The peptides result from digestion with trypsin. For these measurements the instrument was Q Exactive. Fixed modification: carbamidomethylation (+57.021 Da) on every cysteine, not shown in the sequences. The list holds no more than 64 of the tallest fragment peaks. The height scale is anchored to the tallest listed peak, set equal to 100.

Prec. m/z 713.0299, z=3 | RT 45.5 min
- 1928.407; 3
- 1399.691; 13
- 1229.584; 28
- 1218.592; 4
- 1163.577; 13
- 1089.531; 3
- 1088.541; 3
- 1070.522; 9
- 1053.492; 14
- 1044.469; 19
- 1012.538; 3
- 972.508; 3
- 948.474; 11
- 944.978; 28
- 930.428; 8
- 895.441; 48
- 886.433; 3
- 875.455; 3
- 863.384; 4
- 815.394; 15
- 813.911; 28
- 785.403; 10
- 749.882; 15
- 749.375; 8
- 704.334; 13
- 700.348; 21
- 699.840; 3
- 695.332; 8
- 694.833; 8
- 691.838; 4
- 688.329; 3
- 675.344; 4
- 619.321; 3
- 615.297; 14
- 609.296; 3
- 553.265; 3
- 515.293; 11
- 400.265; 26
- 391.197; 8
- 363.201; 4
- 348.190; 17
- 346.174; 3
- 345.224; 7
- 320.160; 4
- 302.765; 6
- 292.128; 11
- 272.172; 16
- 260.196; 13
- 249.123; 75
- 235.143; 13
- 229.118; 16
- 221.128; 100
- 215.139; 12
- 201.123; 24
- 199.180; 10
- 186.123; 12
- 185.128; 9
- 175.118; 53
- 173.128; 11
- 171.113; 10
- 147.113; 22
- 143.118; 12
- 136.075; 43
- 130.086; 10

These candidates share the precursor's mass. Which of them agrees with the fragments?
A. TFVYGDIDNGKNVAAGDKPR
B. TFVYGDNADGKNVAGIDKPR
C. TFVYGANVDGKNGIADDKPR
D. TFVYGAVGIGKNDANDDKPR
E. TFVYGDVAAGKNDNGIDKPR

Option D, TFVYGAVGIGKNDANDDKPR. Looking at matched b and y ions, we get 10 for A, 10 for B, 11 for C, 18 for D and 10 for E.

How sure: firm, 99%
Annotated peaks: y1+ = 175.118; y2+ = 272.172; y3+ = 400.265; y4+ = 515.293; y7+ = 815.394; y8+ = 930.428; y9+ = 1044.469; y11+ = 1229.584; y11++ = 615.297; y13+ = 1399.691; y13++ = 700.348; y14++ = 749.882; y15++ = 785.403; y16++ = 813.911; y17++ = 895.441; y18++ = 944.978; b2+ = 249.123; b3+ = 348.190; y13-NH3++ = 691.838; y17-H2O++ = 886.433; a2+ = 221.128; internal AV-CO = 143.118; internal AV = 171.113; internal GK = 186.123; internal YGA = 292.128; internal VYG = 320.160; internal VYGA = 391.197; immonium Y = 136.075